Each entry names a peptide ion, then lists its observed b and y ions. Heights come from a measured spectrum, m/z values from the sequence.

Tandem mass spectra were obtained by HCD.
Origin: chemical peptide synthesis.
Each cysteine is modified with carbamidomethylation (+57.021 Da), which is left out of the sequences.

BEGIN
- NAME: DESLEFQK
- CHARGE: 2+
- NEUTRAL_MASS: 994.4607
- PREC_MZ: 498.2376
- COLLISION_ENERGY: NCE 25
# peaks
- 147.113 (8) y1
- 245.077 (53) b2
- 275.171 (6) y2
- 332.109 (12) b3
- 332.687 (1) y5²⁺
- 376.203 (2) y6²⁺
- 422.240 (15) y3
- 440.724 (1) y7²⁺
- 445.193 (1) b4
- 551.282 (28) y4
- 574.235 (2) b5
- 664.366 (22) y5
- 721.304 (1) b6
- 751.398 (100) y6
- 849.362 (1) b7
- 880.441 (1) y7
END

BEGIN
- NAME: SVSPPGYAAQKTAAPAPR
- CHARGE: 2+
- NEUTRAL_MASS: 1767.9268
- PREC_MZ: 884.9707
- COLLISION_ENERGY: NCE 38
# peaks
- 175.119 (11) y1
- 187.108 (15) b2
- 272.172 (4) y2
- 274.140 (5) b3
- 440.262 (18) y4
- 511.299 (15) y5
- 582.336 (6) y6
- 651.352 (3) y13²⁺
- 683.383 (18) y7
- 699.878 (36) y14²⁺
- 748.404 (100) y15²⁺
- 791.920 (5) y16²⁺
- 811.478 (15) y8
- 939.537 (18) y9
- 1010.574 (26) y10
- 1081.611 (36) y11
- 1244.675 (10) y12
- 1301.696 (19) y13
- 1398.749 (50) y14
END

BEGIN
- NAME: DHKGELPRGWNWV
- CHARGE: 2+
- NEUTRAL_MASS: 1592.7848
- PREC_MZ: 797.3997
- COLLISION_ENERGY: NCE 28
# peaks
- 253.093 (100) b2
- 381.188 (27) b3
- 438.210 (5) b4
- 567.252 (10) b5
- 645.821 (11) b11²⁺
- 671.357 (33) y11²⁺
- 680.336 (14) b6
- 738.860 (41) b12²⁺
- 739.886 (97) y12²⁺
- 914.463 (30) y7
- 1027.547 (16) y8
- 1156.590 (8) y9
- 1213.611 (67) y10
- 1341.706 (25) y11
END

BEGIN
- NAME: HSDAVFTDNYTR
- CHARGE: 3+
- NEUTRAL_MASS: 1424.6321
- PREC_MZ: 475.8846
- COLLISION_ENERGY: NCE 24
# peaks
- 175.119 (5) y1
- 225.098 (6) b2
- 340.125 (4) b3
- 379.677 (7) b7²⁺
- 385.177 (8) y6²⁺
- 411.162 (42) b4
- 439.230 (15) y3
- 458.712 (7) y7²⁺
- 510.231 (100) b5
- 553.273 (25) y4
- 657.299 (32) b6
- 668.300 (35) y5
- 769.348 (36) y6
- 873.374 (3) b8
- 916.416 (13) y7
END

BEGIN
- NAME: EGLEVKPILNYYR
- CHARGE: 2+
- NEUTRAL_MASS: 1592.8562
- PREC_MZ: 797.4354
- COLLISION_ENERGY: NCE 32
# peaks
- 175.119 (7) y1
- 187.071 (9) b2
- 300.155 (15) b3
- 338.182 (2) y2
- 429.198 (21) b4
- 469.758 (4) y7²⁺
- 501.246 (2) y3
- 528.266 (5) b5
- 533.806 (8) y8²⁺
- 583.340 (1) y9²⁺
- 615.289 (4) y4
- 647.861 (2) y10²⁺
- 656.361 (1) b6
- 704.403 (1) y11²⁺
- 728.373 (5) y5
- 732.914 (3) y12²⁺
- 841.457 (4) y6
- 938.509 (100) y7
- 1066.604 (29) y8
- 1165.673 (11) y9
- 1294.715 (4) y10
- 1407.799 (1) y11
END

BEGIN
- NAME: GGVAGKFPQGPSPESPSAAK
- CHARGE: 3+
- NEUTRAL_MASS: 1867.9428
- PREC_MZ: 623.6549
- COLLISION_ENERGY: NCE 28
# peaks
- 115.050 (2) b2
- 147.113 (5) y1
- 214.119 (69) b3
- 218.150 (4) y2
- 237.140 (1) y5²⁺
- 285.156 (23) b4
- 289.187 (2) y3
- 342.177 (4) b5
- 357.700 (1) b8²⁺
- 393.703 (57) y8²⁺
- 421.730 (3) b9²⁺
- 437.219 (4) y9²⁺
- 450.240 (5) b10²⁺
- 470.272 (6) b6
- 473.272 (10) y5
- 485.746 (26) y10²⁺
- 498.767 (2) b11²⁺
- 514.256 (14) y11²⁺
- 542.283 (3) b12²⁺
- 560.304 (14) y6
- 578.286 (2) y12²⁺
- 617.341 (20) b7
- 626.812 (26) y13²⁺
- 689.346 (6) y7
- 700.346 (16) y14²⁺
- 714.393 (2) b8
- 747.373 (1) b16²⁺
- 764.394 (8) y15²⁺
- 786.399 (70) y8
- 792.904 (82) y16²⁺
- 828.423 (100) y17²⁺
- 842.452 (17) b9
- 873.431 (14) y9
- 877.957 (2) y18²⁺
- 899.473 (16) b10
- 970.484 (15) y10
- 1027.505 (18) y11
- 1083.558 (4) b12
- 1155.564 (1) y12
- 1252.617 (13) y13
- 1399.685 (1) y14
END

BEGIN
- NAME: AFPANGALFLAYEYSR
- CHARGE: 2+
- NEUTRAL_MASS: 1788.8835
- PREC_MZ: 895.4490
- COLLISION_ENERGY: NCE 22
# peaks
- 175.119 (1) y1
- 219.113 (3) b2
- 262.151 (1) y2
- 316.166 (2) b3
- 387.203 (2) b4
- 425.214 (2) y3
- 501.246 (2) b5
- 554.257 (4) y4
- 558.267 (1) b6
- 629.304 (2) b7
- 702.351 (1) y12²⁺
- 717.320 (7) y5
- 737.870 (1) y13²⁺
- 742.388 (3) b8
- 786.396 (100) y14²⁺
- 788.357 (9) y6
- 859.930 (2) y15²⁺
- 889.457 (2) b9
- 901.441 (7) y7
- 1002.541 (2) b10
- 1048.510 (10) y8
- 1073.578 (1) b11
- 1161.594 (6) y9
- 1232.631 (2) y10
- 1236.641 (1) b12
- 1289.652 (4) y11
- 1365.684 (1) b13
- 1403.695 (3) y12
- 1474.733 (1) y13
- 1528.747 (1) b14
- 1571.785 (3) y14
END